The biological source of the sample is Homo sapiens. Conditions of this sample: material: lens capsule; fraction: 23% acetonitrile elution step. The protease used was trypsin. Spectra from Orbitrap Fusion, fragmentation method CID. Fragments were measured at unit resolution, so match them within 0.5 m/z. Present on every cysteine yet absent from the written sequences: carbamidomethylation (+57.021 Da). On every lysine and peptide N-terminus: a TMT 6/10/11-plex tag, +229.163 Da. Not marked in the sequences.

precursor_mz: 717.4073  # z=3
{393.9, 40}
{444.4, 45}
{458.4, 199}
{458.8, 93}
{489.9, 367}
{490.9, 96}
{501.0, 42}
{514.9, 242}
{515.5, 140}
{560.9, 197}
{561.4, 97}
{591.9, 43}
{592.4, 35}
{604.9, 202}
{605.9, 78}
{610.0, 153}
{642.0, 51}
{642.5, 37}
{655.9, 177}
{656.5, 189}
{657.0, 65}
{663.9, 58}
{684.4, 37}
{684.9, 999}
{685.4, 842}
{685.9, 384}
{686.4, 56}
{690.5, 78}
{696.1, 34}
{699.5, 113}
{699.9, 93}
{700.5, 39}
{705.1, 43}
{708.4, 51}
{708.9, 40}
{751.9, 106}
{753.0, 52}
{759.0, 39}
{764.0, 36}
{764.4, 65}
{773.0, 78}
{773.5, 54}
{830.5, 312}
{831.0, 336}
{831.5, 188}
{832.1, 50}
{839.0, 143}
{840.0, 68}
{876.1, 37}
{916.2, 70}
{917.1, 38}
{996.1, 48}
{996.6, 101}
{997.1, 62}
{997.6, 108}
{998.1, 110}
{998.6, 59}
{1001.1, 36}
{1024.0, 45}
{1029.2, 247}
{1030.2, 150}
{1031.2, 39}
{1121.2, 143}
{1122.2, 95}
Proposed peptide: AKEELPGQSFDNK
Est. probability: 99%
Monoisotopic mass: 2149.1988 Da | Mass error: +0.6 ppm | Bonds covered: 8 of 12 | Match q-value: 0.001 | Stretches of unproven order: A1-E4, N12-K13
Explained peaks: 458.4 = b4++ | 489.9 = y2 | 490.9 = y2 13C | 514.9 = b5++ | 560.9 = y8++ | 591.9 = b7++ | 604.9 = y3 | 605.9 = y3 13C | 656.5 = b8++ | 699.5 = b9++ | 751.9 = y4 | 753.0 = y4 13C | 831.0 = b11++ | 839.0 = y5 | 840.0 = y5 13C | 916.2 = b4 | 917.1 = b4 13C | 1024.0 = y7 | 1029.2 = b5 | 1030.2 = b5 13C | 1121.2 = y8 | 1122.2 = y8 13C